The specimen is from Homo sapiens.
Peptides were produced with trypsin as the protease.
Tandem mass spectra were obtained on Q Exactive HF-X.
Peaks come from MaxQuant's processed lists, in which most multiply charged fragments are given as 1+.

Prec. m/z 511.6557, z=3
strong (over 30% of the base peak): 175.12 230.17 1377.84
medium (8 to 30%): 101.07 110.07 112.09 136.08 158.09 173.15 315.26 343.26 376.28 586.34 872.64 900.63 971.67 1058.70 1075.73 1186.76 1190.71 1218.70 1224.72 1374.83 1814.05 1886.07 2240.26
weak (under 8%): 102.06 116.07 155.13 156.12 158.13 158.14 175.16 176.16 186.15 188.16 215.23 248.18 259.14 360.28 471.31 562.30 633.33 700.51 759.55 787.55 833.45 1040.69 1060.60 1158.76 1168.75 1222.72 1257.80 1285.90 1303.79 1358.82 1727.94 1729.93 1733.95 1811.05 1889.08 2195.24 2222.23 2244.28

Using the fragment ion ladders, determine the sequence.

The precursor ion at m/z 511.6557 carries charge 3+, so its neutral mass is 1531.945 Da.

y fragments, read from the C-terminus, starting with one water and one proton (19.018):
y1 175.12: +156.10 = R
y? 562.30: +387.18 = residues not identified by this step
y? 633.33: +71.03 = A
y? 833.45: +200.12 = a gap (could be L/I + S, or T + V, in either order)
y? 1190.71: +357.26 = K(+229.16)
From the final y ion to the full peptide (MH+): 342.24 = L/I with the terminal +229.16

b ladder (N-terminus first), start = proton (1.007):
b1 343.26: +342.25 = L/I with the terminal +229.16
b2 700.51: +357.25 = K(+229.16)
b3 787.55: +87.04 = S
b4 900.63: +113.08 = L/I
b5 971.67: +71.04 = A
b6 1058.70: +87.03 = S
b7 1186.76: +128.06 = Q
b8 1257.80: +71.04 = A
Last b -> MH+ - H2O (whole peptide): 257.14 = a gap (could be R + T, in either order)

Given the precursor mass, the b ion at 1257.80 and the y ion at 175.12 break bonds that are 101.04 apart: T

Peptide matched to the spectrum: [TMT6plex]-IK[TMT6plex]SLASQATR, computed mass 1531.945 Da. Note that the steps do not separate L from I.

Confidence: 0.99
Annotation: y_1 +R 175.12, y_5 562.30, y_6 +A 633.33, y_8 +SL 833.45, y_9 +K[TMT6plex] 1190.71, b_1 +[TMT6plex]-I 343.26, b_2 +K[TMT6plex] 700.51, b_3 +S 787.55, b_4 +L 900.63, b_5 +A 971.67, b_6 +S 1058.70, b_7 +Q 1186.76, b_8 +A 1257.80, y_1-NH3 158.09, y_2-NH3 259.14, b_6-H2O 1040.69, b_7-H2O 1168.75, a_1 315.26, a_3 759.55, a_4 872.64, a_7 1158.76, Q immonium 101.07, R-NH3 immonium 112.09, cleaved tag 230.17